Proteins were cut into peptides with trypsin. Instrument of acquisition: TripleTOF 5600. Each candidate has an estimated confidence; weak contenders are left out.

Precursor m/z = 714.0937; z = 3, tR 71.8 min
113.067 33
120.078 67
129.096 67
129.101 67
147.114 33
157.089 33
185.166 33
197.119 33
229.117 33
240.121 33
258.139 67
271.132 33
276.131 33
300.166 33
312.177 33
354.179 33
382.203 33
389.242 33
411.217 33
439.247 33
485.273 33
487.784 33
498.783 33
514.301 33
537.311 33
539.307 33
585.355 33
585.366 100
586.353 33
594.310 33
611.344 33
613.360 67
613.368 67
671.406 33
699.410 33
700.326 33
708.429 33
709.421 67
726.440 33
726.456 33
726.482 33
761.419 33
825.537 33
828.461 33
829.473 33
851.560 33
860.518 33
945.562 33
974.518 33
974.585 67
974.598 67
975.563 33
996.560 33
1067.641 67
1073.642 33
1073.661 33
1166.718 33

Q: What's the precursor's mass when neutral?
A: Using (m/z − 1.00728) × 3, the mass is 2139.259 Da.

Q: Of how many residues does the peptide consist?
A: 21 residues long.

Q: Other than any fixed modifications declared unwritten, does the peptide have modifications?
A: No modification to report.

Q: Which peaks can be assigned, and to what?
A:
147.11: y1
389.24: y3
585.37: y5
860.52: y7
974.59: y9
487.78: y9(2+)
1073.64: y10
537.31: y10(2+)
300.17: b3
514.30: b5
613.37: b6
726.46: b7
825.54: b8
1067.64: b11
1166.72: b12
699.41: y14-17(2+)
708.43: b7-18
709.42: b7-17
120.08: imm. F

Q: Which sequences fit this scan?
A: {"KGNTLVLVNGAVGGFKPVIEK": "firm, 99%"}

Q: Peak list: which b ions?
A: b3, b5, b6, b7, b8, b11 and b12.